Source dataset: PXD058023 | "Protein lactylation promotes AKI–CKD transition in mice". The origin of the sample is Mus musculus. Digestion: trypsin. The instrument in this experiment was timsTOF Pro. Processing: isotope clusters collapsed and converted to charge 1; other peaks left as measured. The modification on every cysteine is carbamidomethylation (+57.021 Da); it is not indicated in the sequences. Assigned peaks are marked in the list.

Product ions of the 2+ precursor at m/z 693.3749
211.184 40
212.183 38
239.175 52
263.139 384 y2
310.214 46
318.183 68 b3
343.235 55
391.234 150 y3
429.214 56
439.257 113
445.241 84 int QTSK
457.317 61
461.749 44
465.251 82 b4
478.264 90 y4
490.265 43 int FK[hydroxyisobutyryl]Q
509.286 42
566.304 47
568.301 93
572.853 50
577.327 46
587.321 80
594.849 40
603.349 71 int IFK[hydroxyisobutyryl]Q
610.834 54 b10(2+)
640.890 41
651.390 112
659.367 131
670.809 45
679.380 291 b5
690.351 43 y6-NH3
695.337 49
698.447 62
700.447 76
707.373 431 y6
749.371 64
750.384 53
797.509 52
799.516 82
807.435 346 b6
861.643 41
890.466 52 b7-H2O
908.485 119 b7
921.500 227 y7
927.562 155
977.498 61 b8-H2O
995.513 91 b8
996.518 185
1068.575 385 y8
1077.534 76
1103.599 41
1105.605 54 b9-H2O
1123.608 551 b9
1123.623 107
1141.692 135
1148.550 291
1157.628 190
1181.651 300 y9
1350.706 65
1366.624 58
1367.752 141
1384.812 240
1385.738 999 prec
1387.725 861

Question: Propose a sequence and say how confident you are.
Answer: GFIFK[hydroxyisobutyryl]QTSKPF
ID confidence: 90%

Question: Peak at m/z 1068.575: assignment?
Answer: The signal at m/z 1068.575 corresponds to y8, namely the last 8 residues (FKQTSKPF), charge 1+.

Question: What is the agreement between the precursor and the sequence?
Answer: Calculation gives m/z 693.3768, hence an error of -2.8 ppm.

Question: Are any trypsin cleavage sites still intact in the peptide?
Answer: Missed sites: 0.